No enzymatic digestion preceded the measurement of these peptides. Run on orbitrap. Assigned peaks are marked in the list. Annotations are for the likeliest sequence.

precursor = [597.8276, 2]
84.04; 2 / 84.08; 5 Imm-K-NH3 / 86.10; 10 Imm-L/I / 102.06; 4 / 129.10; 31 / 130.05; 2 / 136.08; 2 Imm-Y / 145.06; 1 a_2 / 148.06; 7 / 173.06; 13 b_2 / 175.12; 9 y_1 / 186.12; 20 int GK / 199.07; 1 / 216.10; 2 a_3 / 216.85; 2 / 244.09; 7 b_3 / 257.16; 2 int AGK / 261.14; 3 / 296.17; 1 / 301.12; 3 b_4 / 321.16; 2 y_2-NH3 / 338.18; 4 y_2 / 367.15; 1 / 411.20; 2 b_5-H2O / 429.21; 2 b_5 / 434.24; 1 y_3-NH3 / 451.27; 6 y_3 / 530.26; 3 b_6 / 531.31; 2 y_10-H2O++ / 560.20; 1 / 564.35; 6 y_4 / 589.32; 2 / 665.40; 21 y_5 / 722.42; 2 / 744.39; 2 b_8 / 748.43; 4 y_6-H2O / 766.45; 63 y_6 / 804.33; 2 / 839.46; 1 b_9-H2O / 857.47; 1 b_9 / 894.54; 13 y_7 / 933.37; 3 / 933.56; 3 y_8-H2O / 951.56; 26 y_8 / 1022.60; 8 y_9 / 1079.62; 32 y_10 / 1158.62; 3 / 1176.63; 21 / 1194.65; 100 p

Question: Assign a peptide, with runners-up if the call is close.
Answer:
  DGAGKTTILYR (0.99)

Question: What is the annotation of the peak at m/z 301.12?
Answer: The signal at m/z 301.12 corresponds to b_4, namely the first 4 residues (DGAG), charge 1+.

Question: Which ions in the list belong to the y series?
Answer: y1, y2, y3, y4, y5, y6, y7, y8, y9 and y10.